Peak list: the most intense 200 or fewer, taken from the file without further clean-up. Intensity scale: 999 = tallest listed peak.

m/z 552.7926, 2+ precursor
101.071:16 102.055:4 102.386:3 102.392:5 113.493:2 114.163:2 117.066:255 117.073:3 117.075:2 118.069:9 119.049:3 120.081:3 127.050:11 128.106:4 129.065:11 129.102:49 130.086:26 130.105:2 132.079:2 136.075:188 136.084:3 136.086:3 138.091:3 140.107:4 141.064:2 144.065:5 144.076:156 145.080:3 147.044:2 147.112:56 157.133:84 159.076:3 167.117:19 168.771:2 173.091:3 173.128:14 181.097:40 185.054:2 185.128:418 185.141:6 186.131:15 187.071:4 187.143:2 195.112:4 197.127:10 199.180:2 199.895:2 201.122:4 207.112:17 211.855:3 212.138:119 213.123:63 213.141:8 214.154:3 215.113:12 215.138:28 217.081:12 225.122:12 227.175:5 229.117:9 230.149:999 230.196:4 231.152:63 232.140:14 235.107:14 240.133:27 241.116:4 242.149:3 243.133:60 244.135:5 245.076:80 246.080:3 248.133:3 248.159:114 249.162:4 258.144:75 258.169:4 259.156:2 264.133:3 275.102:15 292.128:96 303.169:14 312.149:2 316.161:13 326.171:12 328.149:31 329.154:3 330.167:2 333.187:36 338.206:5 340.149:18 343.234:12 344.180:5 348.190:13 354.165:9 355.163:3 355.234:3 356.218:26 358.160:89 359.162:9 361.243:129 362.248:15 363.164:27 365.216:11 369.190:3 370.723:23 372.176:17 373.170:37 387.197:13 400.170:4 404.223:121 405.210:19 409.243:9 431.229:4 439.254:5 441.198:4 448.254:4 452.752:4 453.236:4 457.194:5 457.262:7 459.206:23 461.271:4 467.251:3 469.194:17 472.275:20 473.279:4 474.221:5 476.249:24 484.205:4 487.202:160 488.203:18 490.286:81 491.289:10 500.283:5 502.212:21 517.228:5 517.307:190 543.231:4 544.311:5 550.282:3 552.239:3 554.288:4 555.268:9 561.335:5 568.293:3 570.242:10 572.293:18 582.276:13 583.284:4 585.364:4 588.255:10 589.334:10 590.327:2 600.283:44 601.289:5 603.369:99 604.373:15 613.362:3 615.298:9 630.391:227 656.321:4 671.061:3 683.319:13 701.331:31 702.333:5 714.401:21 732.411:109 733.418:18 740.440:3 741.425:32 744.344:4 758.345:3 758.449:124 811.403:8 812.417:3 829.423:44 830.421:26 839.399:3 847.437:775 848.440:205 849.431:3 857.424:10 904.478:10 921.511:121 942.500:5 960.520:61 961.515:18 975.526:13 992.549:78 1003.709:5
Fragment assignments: {"147.112": "y1 +K", "248.159": "y2 +T", "361.243": "y3 +L", "490.286": "y4 +E", "603.369": "y5 +L", "732.411": "y6 +E", "847.437": "y7 +D", "960.520": "y8 +I", "258.144": "b2 +(+57.02)-SI", "373.170": "b3 +D", "502.212": "b4 +E", "615.298": "b5 +L", "744.344": "b6 +E", "857.424": "b7 +L", "129.102": "y1-H2O", "130.086": "y1-NH3", "343.234": "y3-H2O", "472.275": "y4-H2O", "585.364": "y5-H2O", "714.401": "y6-H2O", "829.423": "y7-H2O", "240.133": "b2-H2O", "355.163": "b3-H2O", "484.205": "b4-H2O", "117.066": "a1", "230.149": "a2", "474.221": "a4", "187.143": "int. LT-CO", "197.127": "int. LT-H2O", "201.122": "int. ID-CO", "215.138": "int. LT", "217.081": "int. DE-CO", "225.122": "int. EL-H2O", "229.117": "int. ID", "243.133": "int. EL", "245.076": "int. DE", "326.171": "int. ELT-H2O", "338.206": "int. LEL-H2O", "340.149": "int. IDE-H2O", "344.180": "int. ELT", "354.165": "int. ELE-H2O", "356.218": "int. LEL", "358.160": "int. IDE", "372.176": "int. ELE", "457.262": "int. LELT", "487.202": "int. DELE", "102.055": "E immonium", "118.069": "a1 iso1", "130.105": "y1-H2O iso1", "231.152": "a2 iso1", "244.135": "int. EL iso1", "246.080": "int. DE iso1", "249.162": "y2 iso1", "359.162": "int. IDE iso1", "362.248": "y3 iso1", "473.279": "y4-H2O iso1", "488.203": "int. DELE iso1", "491.289": "y4 iso1", "604.373": "y5 iso1", "733.418": "y6 iso1", "830.421": "y7-H2O iso1", "848.440": "y7 iso1", "961.515": "y8 iso1"}
ID: (+57.02)-SIDELELTK - 0.85
PTMs: carbamidomethylation on the N-terminus
Calculated monoisotopic mass: 1103.5710 Da
Mass error: -0.3 ppm
Backbone bonds with an ion: 8 of 8
Precursor neutral mass: 1103.571 Da

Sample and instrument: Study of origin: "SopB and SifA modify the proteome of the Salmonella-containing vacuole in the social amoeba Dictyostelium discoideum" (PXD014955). Organisms in this study: Dictyostelium discoideum and Salmonella enterica subsp. enterica serovar Typhimurium str. 14028S. Vacuole-enriched fractions run on NuPAGE 4-12% gel, each lane cut into 10 slices, reduced, alkylated, in-gel trypsin digestion, C18 desalting; nano-LC (EASY-nLC 1000, 15 cm C18, 30 min gradient) on Q Exactive Plus, DDA top-10 HCD. The sample: fraction: gel slice 3. Enzyme used for proteolysis: trypsin. Frag. method: HCD.